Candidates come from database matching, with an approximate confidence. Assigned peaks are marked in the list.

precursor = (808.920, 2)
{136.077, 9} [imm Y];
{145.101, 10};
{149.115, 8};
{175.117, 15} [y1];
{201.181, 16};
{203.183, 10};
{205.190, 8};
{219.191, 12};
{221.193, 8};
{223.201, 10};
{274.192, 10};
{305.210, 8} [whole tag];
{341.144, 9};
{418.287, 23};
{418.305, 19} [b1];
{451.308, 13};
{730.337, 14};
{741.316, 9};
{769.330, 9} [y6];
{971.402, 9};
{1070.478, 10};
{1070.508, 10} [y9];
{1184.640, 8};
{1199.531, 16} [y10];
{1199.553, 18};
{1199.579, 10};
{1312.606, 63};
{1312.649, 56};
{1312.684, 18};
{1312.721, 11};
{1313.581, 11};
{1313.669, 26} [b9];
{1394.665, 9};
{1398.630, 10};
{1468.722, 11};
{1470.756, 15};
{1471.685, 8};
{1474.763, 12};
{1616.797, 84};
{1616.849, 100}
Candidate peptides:
  (itraq8)-LESTLNYGMER (90%)
Mods: an iTRAQ 8-plex tag on the N-terminus; Elemental formula: C62[13C]7H113N18[15N]O23S; Calculated monoisotopic mass: 1615.8183 Da; Cleavages seen: 5 of 10; Protein's organism: Felis catus; Precursor neutral mass: 1615.825 Da; Order not fixed by the main ion series: S3-L5, N6-M9

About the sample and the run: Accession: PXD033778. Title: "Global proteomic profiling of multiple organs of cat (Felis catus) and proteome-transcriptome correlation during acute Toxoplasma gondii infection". Sample origin: Felis catus. Recorded for this sample: time: 7 days post-infection. Proteins were digested with trypsin. Spectra were acquired on TripleTOF 5600.